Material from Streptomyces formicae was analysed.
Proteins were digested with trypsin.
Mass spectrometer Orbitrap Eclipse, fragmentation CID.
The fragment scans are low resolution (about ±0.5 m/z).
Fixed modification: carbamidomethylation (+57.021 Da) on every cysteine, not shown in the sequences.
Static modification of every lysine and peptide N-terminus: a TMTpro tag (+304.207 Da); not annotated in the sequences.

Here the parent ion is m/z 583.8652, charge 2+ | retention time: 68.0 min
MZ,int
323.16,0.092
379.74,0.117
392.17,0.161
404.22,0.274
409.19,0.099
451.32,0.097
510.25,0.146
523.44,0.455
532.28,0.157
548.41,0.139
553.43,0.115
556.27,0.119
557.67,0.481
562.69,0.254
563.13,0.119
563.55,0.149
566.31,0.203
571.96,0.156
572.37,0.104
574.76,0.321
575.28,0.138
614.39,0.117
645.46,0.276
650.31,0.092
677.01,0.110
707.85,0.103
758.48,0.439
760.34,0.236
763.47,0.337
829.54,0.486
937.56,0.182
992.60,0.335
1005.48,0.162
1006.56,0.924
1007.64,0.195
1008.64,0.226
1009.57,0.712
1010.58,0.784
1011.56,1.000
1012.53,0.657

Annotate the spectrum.
y3-NH3 392.17, b1 404.22, y3 409.19, b2 532.28, p-H2O 2+ 574.76, b3 645.46, b4 758.48, y6 763.47, b5 829.54, b6 992.60

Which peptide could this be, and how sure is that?
VQLIAYR
Estimated confidence: 0.99

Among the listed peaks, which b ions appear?
b1, b2, b3, b4, b5 and b6.

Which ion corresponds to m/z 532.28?
For m/z 532.28, the assignment is b2: the first 2 residues (VQ), charge 1+.

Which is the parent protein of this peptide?
Putative oxidoreductase (KY5_7111, A0A291QK86), residues 285 to 291.